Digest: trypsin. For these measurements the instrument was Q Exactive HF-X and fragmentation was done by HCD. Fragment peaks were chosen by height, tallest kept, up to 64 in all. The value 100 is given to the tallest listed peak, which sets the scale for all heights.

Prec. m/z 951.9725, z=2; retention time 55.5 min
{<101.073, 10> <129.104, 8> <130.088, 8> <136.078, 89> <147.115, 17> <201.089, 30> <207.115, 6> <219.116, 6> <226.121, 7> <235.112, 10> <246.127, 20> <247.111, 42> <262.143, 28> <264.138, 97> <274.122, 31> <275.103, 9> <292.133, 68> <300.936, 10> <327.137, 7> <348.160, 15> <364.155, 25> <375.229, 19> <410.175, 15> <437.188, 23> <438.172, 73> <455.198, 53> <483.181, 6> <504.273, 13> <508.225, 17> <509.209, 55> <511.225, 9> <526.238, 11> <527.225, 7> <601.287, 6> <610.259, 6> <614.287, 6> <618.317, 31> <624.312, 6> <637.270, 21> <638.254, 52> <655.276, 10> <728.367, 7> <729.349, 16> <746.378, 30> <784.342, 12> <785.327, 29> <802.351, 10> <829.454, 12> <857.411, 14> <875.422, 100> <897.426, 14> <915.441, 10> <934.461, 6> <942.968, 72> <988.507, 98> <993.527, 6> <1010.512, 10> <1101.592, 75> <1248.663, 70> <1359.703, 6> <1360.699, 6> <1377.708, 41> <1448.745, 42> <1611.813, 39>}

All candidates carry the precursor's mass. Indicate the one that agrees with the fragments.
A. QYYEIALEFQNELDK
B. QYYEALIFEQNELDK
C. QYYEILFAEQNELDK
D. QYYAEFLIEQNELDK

D

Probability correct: 0.99
Fragment ions:
| m/z | ion |
|---|---|
| 147.115 | y1 +K |
| 262.143 | y2 +D |
| 375.229 | y3 +L |
| 504.273 | y4 +E |
| 618.317 | y5 +N |
| 746.378 | y6 +Q |
| 875.422 | y7 +E |
| 988.507 | y8 +I |
| 1101.592 | y9 +L |
| 1248.663 | y10 +F |
| 1377.708 | y11 +E |
| 1448.745 | y12 +A |
| 1611.813 | y13 +Y |
| 292.133 | b2 +QY |
| 455.198 | b3 +Y |
| 526.238 | b4 +A |
| 655.276 | b5 +E |
| 802.351 | b6 +F |
| 915.441 | b7 +L |
| 129.104 | y1-H2O |
| 130.088 | y1-NH3 |
| 601.287 | y5-NH3 |
| 728.367 | y6-H2O |
| 729.349 | y6-NH3 |
| 857.411 | y7-H2O |
| 1359.703 | y11-H2O |
| 274.122 | b2-H2O |
| 275.103 | b2-NH3 |
| 437.188 | b3-H2O |
| 438.172 | b3-NH3 |
| 508.225 | b4-H2O |
| 509.209 | b4-NH3 |
| 637.270 | b5-H2O |
| 638.254 | b5-NH3 |
| 784.342 | b6-H2O |
| 785.327 | b6-NH3 |
| 897.426 | b7-H2O |
| 1010.512 | b8-H2O |
| 101.073 | a1 |
| 264.138 | a2 |
| 942.968 | precursor-H2O^2 |
| 201.089 | internal AE |
| 207.115 | internal YA-CO |
| 235.112 | internal YA |
| 327.137 | internal YY |
| 348.160 | internal AEF |
| 364.155 | internal YAE |
| 511.225 | internal YAEF |
| 136.078 | imm Y |
| 1360.699 | y11-H2O 13C |